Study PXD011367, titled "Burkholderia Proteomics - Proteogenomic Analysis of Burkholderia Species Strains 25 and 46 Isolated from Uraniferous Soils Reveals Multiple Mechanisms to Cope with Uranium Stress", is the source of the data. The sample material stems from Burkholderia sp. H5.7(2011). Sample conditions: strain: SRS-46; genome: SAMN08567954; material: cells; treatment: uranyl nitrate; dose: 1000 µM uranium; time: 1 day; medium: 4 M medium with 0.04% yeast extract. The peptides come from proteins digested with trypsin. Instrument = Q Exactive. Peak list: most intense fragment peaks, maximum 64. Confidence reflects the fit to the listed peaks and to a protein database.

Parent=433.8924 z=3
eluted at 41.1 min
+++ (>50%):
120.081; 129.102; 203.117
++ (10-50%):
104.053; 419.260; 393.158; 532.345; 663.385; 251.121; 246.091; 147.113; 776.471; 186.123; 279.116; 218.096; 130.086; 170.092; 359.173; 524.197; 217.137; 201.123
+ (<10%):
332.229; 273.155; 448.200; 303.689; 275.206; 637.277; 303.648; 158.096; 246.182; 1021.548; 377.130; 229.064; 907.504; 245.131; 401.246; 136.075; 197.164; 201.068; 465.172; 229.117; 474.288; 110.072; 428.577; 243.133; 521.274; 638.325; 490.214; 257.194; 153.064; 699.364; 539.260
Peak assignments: {"120.081": "imm. F", "129.102": "y1-H2O", "104.053": "imm. M", "419.260": "y4", "393.158": "b3", "532.345": "y5", "663.385": "y6", "251.121": "a2", "246.091": "int MN", "147.113": "y1", "776.471": "y7", "186.123": "int GK", "279.116": "b2", "218.096": "int MN-CO", "130.086": "y1-NH3", "359.173": "int NML", "524.197": "b4", "217.137": "int ML-CO", "201.123": "int LS", "332.229": "y3", "273.155": "int SGK", "275.206": "y2", "637.277": "b5", "1021.548": "y9", "377.130": "int MNM", "907.504": "y8", "245.131": "int ML", "401.246": "y4-H2O", "490.214": "int MNML", "257.194": "y2-H2O"}
Putative IDs:
- FMNMLMLSGKK (prob. 0.99)
Precursor mass error: +0.4 ppm
Explained intensity: 83%
Cleavages seen: 9 of 10
Neutral mass: 1298.655 Da
Residues whose order the peaks leave open: F1-M2